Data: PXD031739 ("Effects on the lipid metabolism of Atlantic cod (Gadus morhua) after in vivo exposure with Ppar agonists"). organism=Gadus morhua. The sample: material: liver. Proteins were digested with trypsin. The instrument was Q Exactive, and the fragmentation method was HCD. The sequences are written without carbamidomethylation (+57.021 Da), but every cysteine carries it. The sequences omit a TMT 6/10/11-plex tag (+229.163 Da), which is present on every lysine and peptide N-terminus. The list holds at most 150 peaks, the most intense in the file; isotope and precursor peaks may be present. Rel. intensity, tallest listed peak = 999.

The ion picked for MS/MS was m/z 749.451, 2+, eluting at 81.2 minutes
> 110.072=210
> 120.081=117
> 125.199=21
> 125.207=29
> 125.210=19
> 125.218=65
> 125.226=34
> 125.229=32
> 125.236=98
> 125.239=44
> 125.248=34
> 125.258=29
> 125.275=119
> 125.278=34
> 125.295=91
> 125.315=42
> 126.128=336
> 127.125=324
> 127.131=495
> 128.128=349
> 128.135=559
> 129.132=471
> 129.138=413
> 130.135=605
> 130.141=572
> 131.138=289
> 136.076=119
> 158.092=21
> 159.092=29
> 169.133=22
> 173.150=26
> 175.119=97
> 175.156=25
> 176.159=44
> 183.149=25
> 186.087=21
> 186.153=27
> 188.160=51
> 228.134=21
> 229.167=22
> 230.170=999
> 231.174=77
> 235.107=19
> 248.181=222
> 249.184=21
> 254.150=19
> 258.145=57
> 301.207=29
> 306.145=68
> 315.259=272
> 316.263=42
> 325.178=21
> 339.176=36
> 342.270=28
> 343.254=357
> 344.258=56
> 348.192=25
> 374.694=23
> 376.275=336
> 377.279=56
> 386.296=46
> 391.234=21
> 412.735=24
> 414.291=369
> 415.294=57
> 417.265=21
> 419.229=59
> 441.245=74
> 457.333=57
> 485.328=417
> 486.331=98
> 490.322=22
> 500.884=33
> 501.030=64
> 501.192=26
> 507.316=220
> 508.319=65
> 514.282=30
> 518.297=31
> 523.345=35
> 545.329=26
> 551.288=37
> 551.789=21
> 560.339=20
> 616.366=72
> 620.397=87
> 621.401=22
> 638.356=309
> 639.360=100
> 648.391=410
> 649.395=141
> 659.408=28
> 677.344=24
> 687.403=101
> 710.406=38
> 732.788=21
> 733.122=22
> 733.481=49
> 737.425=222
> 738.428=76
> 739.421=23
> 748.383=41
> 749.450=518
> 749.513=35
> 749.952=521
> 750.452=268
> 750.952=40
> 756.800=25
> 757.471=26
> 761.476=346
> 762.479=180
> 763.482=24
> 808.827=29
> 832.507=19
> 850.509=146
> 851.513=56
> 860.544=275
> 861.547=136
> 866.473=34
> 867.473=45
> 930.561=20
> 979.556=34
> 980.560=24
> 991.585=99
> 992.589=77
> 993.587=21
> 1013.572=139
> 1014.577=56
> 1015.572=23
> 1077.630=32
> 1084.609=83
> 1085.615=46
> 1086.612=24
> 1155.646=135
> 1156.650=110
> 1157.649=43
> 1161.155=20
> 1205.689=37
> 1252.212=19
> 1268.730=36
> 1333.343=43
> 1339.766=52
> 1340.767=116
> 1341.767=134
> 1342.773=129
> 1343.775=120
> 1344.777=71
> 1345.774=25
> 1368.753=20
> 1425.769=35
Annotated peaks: y1 +K (376.275); y2 +M (507.316); y3 +M (638.356); y4 +V (737.425); y5 +L (850.509); y6 +Y (1013.572); y7 +A (1084.609); y8 +A (1155.646); b1 +I (343.254); b2 +A (414.291); b3 +A (485.328); b4 +Y (648.391); b5 +L (761.476); b6 +V (860.544); b7 +M (991.585); a1 (315.259); a2 (386.296); a3 (457.333); a4 (620.397); a5 (733.481); precursor++ (749.450); AY internal (235.107); AAY internal (306.145); AYL internal (348.192); AAYL internal (419.229); immonium Y (136.076); intact tag (230.170); tag reporter (126.128); tag reporter (127.125); tag reporter (127.131); tag reporter (128.128); tag reporter (128.135); tag reporter (129.132); tag reporter (129.138); tag reporter (130.135); tag reporter (130.141); tag reporter (131.138); intact tag isotope (231.174); a1 isotope (316.263); b1 isotope (344.258); y1 isotope (377.279); b2 isotope (415.294); b3 isotope (486.331); y2 isotope (508.319); a4 isotope (621.401); y3 isotope (639.360); b4 isotope (649.395); y4 isotope (738.428); precursor++ isotope (749.952); precursor++ 2nd isotope (750.452); precursor++ 3rd isotope (750.952); b5 isotope (762.479); b5 2nd isotope (763.482); y5 isotope (851.513); b6 isotope (861.547); b7 isotope (992.589); b7 2nd isotope (993.587); y6 isotope (1014.577); y6 2nd isotope (1015.572); y7 isotope (1085.615); y7 2nd isotope (1086.612); y8 isotope (1156.650); y8 2nd isotope (1157.649)
Candidate: IAAYLVMMK
Reliability: 99%
Mods: only the fixed ones; Explained intensity: 77%; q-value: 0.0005; Measured neutral mass: 1496.887 Da; Stretches of unproven order: none
Another precursor seems to contribute: APFAAHGYGAFLTLSILDR [z=3] - y1 (175.119); b3 (545.329); b4 (616.366); b5 (687.403); y8 (930.561); y9 (1077.630); y11 (1205.689); y12 (1368.753); y13 (1425.769)